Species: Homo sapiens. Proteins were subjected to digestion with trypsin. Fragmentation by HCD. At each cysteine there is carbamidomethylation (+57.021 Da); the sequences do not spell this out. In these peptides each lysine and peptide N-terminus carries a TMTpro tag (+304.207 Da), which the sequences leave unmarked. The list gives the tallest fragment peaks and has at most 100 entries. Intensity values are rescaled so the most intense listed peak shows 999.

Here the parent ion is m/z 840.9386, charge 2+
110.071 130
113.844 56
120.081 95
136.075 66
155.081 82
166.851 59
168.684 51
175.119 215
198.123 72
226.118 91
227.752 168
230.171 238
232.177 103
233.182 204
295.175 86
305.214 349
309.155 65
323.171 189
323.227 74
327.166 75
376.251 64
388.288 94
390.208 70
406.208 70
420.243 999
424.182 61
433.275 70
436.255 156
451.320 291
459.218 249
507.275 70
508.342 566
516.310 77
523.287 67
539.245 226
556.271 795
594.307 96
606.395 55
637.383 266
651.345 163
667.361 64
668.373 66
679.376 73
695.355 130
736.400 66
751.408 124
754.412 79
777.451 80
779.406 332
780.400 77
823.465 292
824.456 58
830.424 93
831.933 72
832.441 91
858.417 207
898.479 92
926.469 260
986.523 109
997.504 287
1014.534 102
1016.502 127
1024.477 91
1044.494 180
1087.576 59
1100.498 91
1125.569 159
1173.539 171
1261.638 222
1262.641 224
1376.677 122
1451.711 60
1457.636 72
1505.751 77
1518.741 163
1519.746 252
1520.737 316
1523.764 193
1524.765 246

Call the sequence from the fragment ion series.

The 2+ precursor at m/z 840.9386 corresponds to a neutral mass of 1679.863 Da.

y ions, from the C-terminus, starting at water plus a proton (19.018):
y1 451.320: +432.302 = K(+304.21)
y2 508.342: +57.022 = G
y3 637.383: +129.041 = E
y4 823.465: +186.082 = W
y5 986.523: +163.058 = Y
y6 1087.576: +101.053 = T
y8 1261.638: +174.062 = possibly S + S
MH+ - last y ion: 419.23 = possibly D, after taking off the terminal +304.21

Start at 1.007 (a proton) and follow the b series from the N-terminus:
b1 420.243: +419.236 = possibly D, after taking off the terminal +304.21
b2 507.275: +87.032 = S
b3 594.307: +87.032 = S
b4 695.355: +101.048 = T
b5 858.417: +163.062 = Y
b6 1044.494: +186.077 = W
b7 1173.539: +129.045 = E
MH+ less water exceeds the last b ion by 489.32, corresponding to maybe G + K(+304.21); order not shown

The steps fix [gap 419.236]SSTYWEGK, where a mass stands for residues that they leave open.

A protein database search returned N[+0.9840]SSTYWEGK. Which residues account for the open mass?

The gap of 419.236 is [+304.2071]-N[+0.9840], calculated 419.234.
The peptide's calculated mass is 1679.865 Da.

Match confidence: 99%
Ions assigned:
- 136.075: imm(Y)
- 305.214: tag ion
- 420.243: b1
- 451.320: y1
- 507.275: b2
- 508.342: y2
- 594.307: b3
- 637.383: y3
- 667.361: a4
- 695.355: b4
- 823.465: y4
- 830.424: a5
- 831.933: precursor-H2O 2+
- 832.441: precursor-H2O 2+ isotope
- 858.417: b5
- 986.523: y5
- 1016.502: a6
- 1044.494: b6
- 1087.576: y6
- 1173.539: b7
- 1261.638: y8
- 1262.641: y8 isotope